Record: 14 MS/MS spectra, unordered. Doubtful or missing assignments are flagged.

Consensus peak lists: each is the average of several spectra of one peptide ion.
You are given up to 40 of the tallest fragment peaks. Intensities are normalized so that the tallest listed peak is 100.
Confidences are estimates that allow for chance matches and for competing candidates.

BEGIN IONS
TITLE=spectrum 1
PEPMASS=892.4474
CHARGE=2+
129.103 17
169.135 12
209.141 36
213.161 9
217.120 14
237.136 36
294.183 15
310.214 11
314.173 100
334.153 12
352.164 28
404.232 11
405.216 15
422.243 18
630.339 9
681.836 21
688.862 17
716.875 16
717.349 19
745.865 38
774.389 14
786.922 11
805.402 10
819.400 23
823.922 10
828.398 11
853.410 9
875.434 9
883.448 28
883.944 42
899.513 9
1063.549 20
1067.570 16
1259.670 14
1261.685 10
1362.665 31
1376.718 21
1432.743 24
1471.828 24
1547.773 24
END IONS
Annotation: 294.18 is y_2 +FK, 422.24 is y_3 +Q, 1067.57 is y_8, 1432.74 is y_11 +HLD, 716.88 is y_11^2, 1547.77 is y_12 +D, 774.39 is y_12^2, 823.92 is y_13^2 +V, 237.14 is b_2 +HV, 352.16 is b_3 +D, 1362.67 is b_11, 681.84 is b_11^2, 745.87 is b_12^2 +Q, 819.40 is b_13^2 +F, 129.10 is y_1-H2O, 404.23 is y_3-H2O, 405.22 is y_3-NH3, 334.15 is b_3-H2O, 209.14 is a_2, 883.45 is prec-H2O^2, 883.94 is prec-NH3^2
Top hit: HVDHLDRLNFDQFK
ID confidence: near certain, 99%
Explained intensity: 58%
Backbone bonds with an ion: 7 of 13
Protein: 4-hydroxy-3-methylbut-2-en-1-yl diphosphate synthase (flavodoxin) (ispG, P62620)
Order not fixed by the main ion series: H4-D6, R7-D11

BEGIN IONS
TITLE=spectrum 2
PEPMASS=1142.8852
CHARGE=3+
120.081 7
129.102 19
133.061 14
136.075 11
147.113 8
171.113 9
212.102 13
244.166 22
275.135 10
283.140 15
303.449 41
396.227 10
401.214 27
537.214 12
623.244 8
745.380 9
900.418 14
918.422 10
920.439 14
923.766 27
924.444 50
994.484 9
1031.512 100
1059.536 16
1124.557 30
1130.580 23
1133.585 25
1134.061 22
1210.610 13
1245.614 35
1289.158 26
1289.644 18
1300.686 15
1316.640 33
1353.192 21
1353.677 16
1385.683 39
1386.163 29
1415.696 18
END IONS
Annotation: 1031.51 is y_9, 1130.58 is y_10 +V, 1245.61 is y_11 +D, 1316.64 is y_12 +A, 1415.70 is y_13 +V, 171.11 is b_2 +GI, 120.08 is immonium F, 136.08 is immonium Y
Top hit: GIDEFYAEC(+57.02)EKVGVDSVLVADVPVEESAPFR
ID confidence: toss-up, 60%

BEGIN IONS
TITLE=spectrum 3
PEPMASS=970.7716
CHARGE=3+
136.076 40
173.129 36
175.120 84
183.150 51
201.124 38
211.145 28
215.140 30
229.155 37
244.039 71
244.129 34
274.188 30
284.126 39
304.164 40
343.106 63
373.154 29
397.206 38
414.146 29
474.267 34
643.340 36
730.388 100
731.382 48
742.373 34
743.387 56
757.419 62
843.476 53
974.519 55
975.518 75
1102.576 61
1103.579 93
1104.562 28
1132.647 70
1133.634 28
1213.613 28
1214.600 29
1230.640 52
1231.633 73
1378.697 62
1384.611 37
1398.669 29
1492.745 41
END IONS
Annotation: 175.12 is y_1 +R, 304.16 is y_2 +E, 474.27 is y_4 +AV, 730.39 is y_6 +QQ, 843.48 is y_7 +I, 974.52 is y_8 +M, 1102.58 is y_9 +Q, 1230.64 is y_10 +Q, 1492.75 is y_12 +N(+0.98)F, 1213.61 is y_10-NH3, 731.38 is y_6 M+1, 1214.60 is y_10-NH3 M+1, 1231.63 is y_10 M+1
Top hit: HVEMTDTRMEGMN(+0.98)FQQMIQQAVER
ID confidence: very likely, 90%
Explained intensity: 37%
Backbone bonds with an ion: 9 of 23
Protein: Protein AsmA (asmA, P28249)
Order not fixed by the main ion series: H1-M12, N13-F14, A21-V22

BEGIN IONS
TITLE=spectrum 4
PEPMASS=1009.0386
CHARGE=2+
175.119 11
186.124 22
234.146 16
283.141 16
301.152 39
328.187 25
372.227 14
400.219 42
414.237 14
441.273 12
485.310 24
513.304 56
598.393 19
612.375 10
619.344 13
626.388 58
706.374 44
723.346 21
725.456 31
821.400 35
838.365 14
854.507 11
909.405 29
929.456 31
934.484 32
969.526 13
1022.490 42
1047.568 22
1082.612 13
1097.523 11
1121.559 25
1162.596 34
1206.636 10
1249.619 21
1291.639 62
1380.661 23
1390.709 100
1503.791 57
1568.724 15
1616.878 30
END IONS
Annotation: 234.15 is y_2 +SK, 186.12 is b_2 +GK, 301.15 is b_3 +D, 400.22 is b_4 +V, 513.30 is b_5 +L, 626.39 is b_6 +I, 725.46 is b_7 +V, 854.51 is b_8 +E, 969.53 is b_9 +D, 1082.61 is b_10 +I, 283.14 is b_3-H2O, 372.23 is a_4, 485.31 is a_5, 598.39 is a_6, 328.19 is DVL internal, 441.27 is DVLI internal
Top hit: GKDVLIVEDIIDSGN(+0.98)TLSK
ID confidence: near certain, 99%
Explained intensity: 37%
Backbone bonds with an ion: 10 of 18
Protein: Hypoxanthine phosphoribosyltransferase (hpt, P0A9M2)
Order not fixed by the main ion series: G1-K2, I11-L17, S18-K19

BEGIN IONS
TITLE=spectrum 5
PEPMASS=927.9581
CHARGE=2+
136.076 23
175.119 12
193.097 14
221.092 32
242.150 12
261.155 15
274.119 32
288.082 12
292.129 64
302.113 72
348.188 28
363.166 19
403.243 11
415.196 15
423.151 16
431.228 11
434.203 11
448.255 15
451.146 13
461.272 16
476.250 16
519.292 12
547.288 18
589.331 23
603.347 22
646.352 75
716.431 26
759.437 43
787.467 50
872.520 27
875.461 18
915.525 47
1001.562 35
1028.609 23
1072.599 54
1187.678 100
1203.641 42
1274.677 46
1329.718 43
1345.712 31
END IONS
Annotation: 261.16 is y_3 +GGK, 348.19 is y_4 +S, 461.27 is y_5 +L, 589.33 is y_7 +GA, 646.35 is y_8 +G, 759.44 is y_9 +L, 872.52 is y_10 +I, 1001.56 is y_11 +E, 221.09 is b_2 +GY, 292.13 is b_3 +A, 476.25 is b_5 +LA, 547.29 is b_6 +A, 274.12 is b_3-H2O, 193.10 is a_2, 448.26 is a_5, 519.29 is a_6, 242.15 is GAL internal, 136.08 is immonium Y
Top hit: GYALAAM(+15.99)C(+57.02)EILGGALSGGK
ID confidence: near certain, 98%
Explained intensity: 42%
Backbone bonds with an ion: 12 of 18
Protein: Hydroxycarboxylate dehydrogenase B (hcxB, P30178)
Order not fixed by the main ion series: G1-Y2, L4-A5, M7-C8, G13-A14, G17-K19

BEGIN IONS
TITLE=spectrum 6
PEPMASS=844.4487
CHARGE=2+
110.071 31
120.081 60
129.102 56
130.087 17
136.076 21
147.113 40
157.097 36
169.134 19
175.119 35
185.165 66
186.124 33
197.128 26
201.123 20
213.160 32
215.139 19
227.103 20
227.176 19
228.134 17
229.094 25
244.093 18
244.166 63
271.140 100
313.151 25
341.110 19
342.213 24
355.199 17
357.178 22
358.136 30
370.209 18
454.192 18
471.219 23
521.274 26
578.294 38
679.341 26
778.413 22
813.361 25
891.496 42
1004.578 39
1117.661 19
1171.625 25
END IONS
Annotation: 147.11 is y_1 +K, 1171.63 is y_10, 157.10 is b_2 +GV, 271.14 is b_3 +N, 370.21 is b_4 +V, 130.09 is y_1-NH3, 129.10 is a_2, 342.21 is a_4, 313.15 is PSQ internal, 120.08 is immonium F
Top hit: GVNVFPSQLEEEIVK
ID confidence: very likely, 90%
Explained intensity: 33%
Backbone bonds with an ion: 5 of 14
Protein: Phenylacetate-coenzyme A ligase (paaK, P76085)
Order not fixed by the main ion series: G1-V2, P6-V14

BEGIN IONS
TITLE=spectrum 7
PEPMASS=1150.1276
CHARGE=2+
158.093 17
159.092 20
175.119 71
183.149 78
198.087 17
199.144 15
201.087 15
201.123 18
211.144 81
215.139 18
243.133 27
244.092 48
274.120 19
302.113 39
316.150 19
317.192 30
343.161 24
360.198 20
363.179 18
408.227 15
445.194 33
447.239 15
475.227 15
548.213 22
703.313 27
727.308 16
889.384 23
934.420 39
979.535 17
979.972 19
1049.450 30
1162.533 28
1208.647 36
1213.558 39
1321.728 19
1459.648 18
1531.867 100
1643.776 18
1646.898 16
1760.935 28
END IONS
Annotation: 175.12 is y_1 +R, 363.18 is y_3 +GM, 979.54 is y_8, 1208.65 is y_10 +TQ, 1321.73 is y_11 +L, 1531.87 is y_13 +PL, 1646.90 is y_14 +D, 1760.94 is y_15 +N, 158.09 is y_1-NH3, 198.09 is b_3-H2O, 408.23 is b_5-H2O, 343.16 is IND internal
Top hit: GSAPLINDPLLTQYINLLGMR
ID confidence: very likely, 90%
Explained intensity: 32%
Backbone bonds with an ion: 8 of 20
Order not fixed by the main ion series: G1-I6, P9-L10, T12-Q13, Y14-L18, G19-M20

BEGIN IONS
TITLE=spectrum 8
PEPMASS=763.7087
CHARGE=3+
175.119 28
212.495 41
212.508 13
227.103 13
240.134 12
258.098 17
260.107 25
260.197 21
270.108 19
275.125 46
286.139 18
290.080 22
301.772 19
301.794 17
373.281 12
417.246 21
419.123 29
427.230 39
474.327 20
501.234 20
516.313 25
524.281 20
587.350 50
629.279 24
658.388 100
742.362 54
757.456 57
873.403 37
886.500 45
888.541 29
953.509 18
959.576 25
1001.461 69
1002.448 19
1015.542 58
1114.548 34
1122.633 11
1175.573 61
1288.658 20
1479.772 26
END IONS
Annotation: 175.12 is y_1 +R, 417.25 is y_3 +IE, 516.31 is y_4 +V, 587.35 is y_5 +A, 658.39 is y_6 +A, 757.46 is y_7 +V, 886.50 is y_8 +E, 1015.54 is y_9 +E, 1175.57 is y_10 +C(+57.02), 1288.66 is y_11 +I, 275.13 is b_2 +HH, 629.28 is b_5 +PQE, 742.36 is b_6 +I, 873.40 is b_7 +M, 1001.46 is b_8 +Q, 501.23 is b_8^2, 1114.55 is b_9 +I, 260.11 is MQ internal, 290.08 is C(+57.02)E internal, 419.12 is C(+57.02)EE internal, 1002.45 is b_8 M+1
Top hit: HHPQEIMQIC(+57.02)EEVAAVIER
ID confidence: near certain, 99%
Explained intensity: 68%
Backbone bonds with an ion: 14 of 18
Protein: 2-dehydropantoate 2-reductase (panE, P0A9J4)
Order not fixed by the main ion series: P3-E5, I17-E18

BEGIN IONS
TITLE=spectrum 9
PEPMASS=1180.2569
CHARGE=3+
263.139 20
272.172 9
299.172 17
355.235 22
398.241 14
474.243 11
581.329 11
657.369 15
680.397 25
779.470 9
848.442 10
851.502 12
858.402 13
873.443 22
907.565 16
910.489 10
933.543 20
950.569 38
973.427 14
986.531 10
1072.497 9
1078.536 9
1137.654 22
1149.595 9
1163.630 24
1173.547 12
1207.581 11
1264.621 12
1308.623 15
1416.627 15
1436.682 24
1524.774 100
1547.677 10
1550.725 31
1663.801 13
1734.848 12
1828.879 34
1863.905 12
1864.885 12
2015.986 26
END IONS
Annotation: 1524.77 is y_14, 1078.54 is y_20^2, 299.17 is b_3 +GIQ, 398.24 is b_4 +V, 1734.85 is y_16-NH3
Top hit: GIQVVEAINGATTEEGAFVQGNRLQAGAFNYSLN
ID confidence: toss-up, 60%

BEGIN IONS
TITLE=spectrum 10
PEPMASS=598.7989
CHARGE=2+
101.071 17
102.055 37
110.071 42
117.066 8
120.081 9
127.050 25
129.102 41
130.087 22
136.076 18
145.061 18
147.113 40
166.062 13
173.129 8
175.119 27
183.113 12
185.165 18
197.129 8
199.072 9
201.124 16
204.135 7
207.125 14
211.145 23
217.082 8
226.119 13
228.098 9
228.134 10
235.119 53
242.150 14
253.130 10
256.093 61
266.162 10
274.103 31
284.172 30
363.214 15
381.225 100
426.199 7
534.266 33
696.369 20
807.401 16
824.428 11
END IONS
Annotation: 147.11 is y_1 +K, 284.17 is y_2 +H, 381.23 is y_3 +P, 696.37 is y_6 +SLD, 824.43 is y_7 +Q, 145.06 is b_2 +GS, 274.10 is b_3 +E, 129.10 is y_1-H2O, 130.09 is y_1-NH3, 266.16 is y_2-H2O, 363.21 is y_3-H2O, 807.40 is y_7-NH3, 127.05 is b_2-H2O, 256.09 is b_3-H2O, 117.07 is a_2, 173.13 is SL-CO internal, 183.11 is SL-H2O internal, 199.07 is SE-H2O internal, 201.12 is SL internal, 207.13 is PH-CO internal, 217.08 is SE internal, 228.13 is VQ internal, 235.12 is PH internal, 101.07 is immonium Q, 102.06 is immonium E, 110.07 is immonium H
Top hit: GSEVQSLDPHK
ID confidence: near certain, 99%
Explained intensity: 76%
Backbone bonds with an ion: 7 of 10
Protein: Periplasmic oligopeptide-binding protein OppA (oppA, P23843)
Order not fixed by the main ion series: G1-S2, S6-D8

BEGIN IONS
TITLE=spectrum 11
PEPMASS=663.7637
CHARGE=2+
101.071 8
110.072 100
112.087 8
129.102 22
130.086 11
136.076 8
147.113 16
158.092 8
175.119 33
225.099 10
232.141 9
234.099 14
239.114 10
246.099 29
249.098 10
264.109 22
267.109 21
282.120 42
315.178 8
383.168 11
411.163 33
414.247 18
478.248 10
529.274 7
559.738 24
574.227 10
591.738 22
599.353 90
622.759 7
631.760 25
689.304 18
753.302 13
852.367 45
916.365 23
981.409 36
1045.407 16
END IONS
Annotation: 175.12 is y_1 +R, 232.14 is y_2 +G, 478.25 is y_4 +VM(+15.99), 753.30 is y_6 +C(+57.02)D, 916.37 is y_7 +Y, 1045.41 is y_8 +E, 591.74 is y_9^2 +H, 282.12 is b_3 +GSH, 411.16 is b_4 +E, 574.23 is b_5 +Y, 158.09 is y_1-NH3, 315.18 is y_3-CH4SO, 414.25 is y_4-CH4SO, 529.27 is y_5-CH4SO, 689.30 is y_6-CH4SO, 852.37 is y_7-CH4SO, 981.41 is y_8-CH4SO, 559.74 is y_9-CH4SO^2, 264.11 is b_3-H2O, 383.17 is a_4, 631.76 is prec-CH4SO^2, 225.10 is SH internal, 239.11 is HE-CO internal, 249.10 is HE-H2O internal, 267.11 is HE internal, 110.07 is immonium H, 112.09 is immonium R-NH3, 136.08 is immonium Y
Top hit: GSHEYC(+57.02)DVM(+15.99)GR
ID confidence: near certain, 99%
Explained intensity: 75%
Backbone bonds with an ion: 7 of 10
Protein: 2-amino-3-ketobutyrate coenzyme A ligase (kbl, P0AB77)
Order not fixed by the main ion series: G1-S2, C6-D7, V8-M9

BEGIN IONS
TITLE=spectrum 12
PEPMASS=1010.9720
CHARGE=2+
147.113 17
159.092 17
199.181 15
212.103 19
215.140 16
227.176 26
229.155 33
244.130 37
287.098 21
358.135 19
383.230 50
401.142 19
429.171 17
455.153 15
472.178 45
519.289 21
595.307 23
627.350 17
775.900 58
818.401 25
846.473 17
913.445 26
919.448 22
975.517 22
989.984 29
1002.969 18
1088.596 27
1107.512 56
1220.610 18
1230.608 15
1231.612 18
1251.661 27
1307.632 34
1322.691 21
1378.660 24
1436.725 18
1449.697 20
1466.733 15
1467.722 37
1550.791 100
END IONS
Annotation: 818.40 is y_6, 919.45 is y_7 +T, 1107.51 is y_9 +GM, 1220.61 is y_10 +I, 1307.63 is y_11 +S, 1378.66 is y_12 +A, 1449.70 is y_13 +A, 159.09 is immonium W
Top hit: GQWEAAASIGMTPWQTMR
ID confidence: very likely, 90%
Explained intensity: 20%
Backbone bonds with an ion: 7 of 17
Protein: L-cystine transport system permease protein TcyL (tcyL, P0AFT2)
Order not fixed by the main ion series: G1-A5, G10-M11, P13-R18

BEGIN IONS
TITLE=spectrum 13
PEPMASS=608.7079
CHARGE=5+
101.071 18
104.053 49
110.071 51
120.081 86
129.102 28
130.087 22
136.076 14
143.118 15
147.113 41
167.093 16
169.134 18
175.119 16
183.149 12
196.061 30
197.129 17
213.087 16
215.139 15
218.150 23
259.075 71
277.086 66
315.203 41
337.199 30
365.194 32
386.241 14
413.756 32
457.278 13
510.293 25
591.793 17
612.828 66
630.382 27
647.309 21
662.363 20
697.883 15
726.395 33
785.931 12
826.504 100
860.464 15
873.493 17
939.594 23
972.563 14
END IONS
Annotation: 147.11 is y_1 +K, 218.15 is y_2 +A, 315.20 is y_3 +P, 386.24 is y_4 +A, 457.28 is y_5 +A, 591.79 is y_12^2, 365.19 is b_4, 873.49 is b_9, 972.56 is b_10 +V, 612.83 is b_12^2 +HD, 662.36 is b_13^2 +V, 697.88 is b_14^2 +A, 726.40 is b_15^2 +G, 129.10 is y_1-H2O, 130.09 is y_1-NH3, 647.31 is y_13-NH3^2, 143.12 is a_2, 337.20 is a_4, 101.07 is immonium Q, 104.05 is immonium M, 110.07 is immonium H, 120.08 is immonium F
Top hit: GIGHPLGLQVHDVAGFMQDDSGTHLAAPAK
ID confidence: very likely, 90%
Explained intensity: 56%
Backbone bonds with an ion: 13 of 29
Protein: Xaa-Pro dipeptidase (pepQ, P21165)
Order not fixed by the main ion series: G1-H4, P5-Q9, H11-D12, F16-Q18, D19-L25

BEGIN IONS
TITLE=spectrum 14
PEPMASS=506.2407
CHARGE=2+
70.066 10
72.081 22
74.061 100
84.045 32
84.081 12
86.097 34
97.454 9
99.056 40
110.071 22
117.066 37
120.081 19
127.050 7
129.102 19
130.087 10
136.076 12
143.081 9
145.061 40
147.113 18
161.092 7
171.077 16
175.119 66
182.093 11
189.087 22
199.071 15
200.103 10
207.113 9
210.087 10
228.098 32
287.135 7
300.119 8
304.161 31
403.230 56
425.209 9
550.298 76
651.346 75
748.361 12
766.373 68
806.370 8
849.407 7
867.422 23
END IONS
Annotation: 175.12 is y_1 +R, 304.16 is y_2 +E, 403.23 is y_3 +V, 550.30 is y_4 +F, 651.35 is y_5 +T, 766.37 is y_6 +N(+0.98), 867.42 is y_7 +T, 145.06 is b_2 +GS, 287.14 is y_2-NH3, 748.36 is y_6-H2O, 849.41 is y_7-H2O, 425.21 is y_7-H2O^2, 127.05 is b_2-H2O, 228.10 is b_3-H2O, 117.07 is a_2, 161.09 is ST-CO internal, 171.08 is ST-H2O internal, 189.09 is ST internal, 72.08 is immonium V, 74.06 is immonium T, 84.05 is immonium E-H2O, 120.08 is immonium F
Top hit: GSTN(+0.98)TFVER
ID confidence: near certain, 99%
Explained intensity: 74%
Backbone bonds with an ion: 7 of 8
Protein: Sulfate-binding protein (sbp, P0AG78)
Order not fixed by the main ion series: G1-S2

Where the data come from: Material from Escherichia coli was analysed. The spectra were recorded with HCD fragmentation.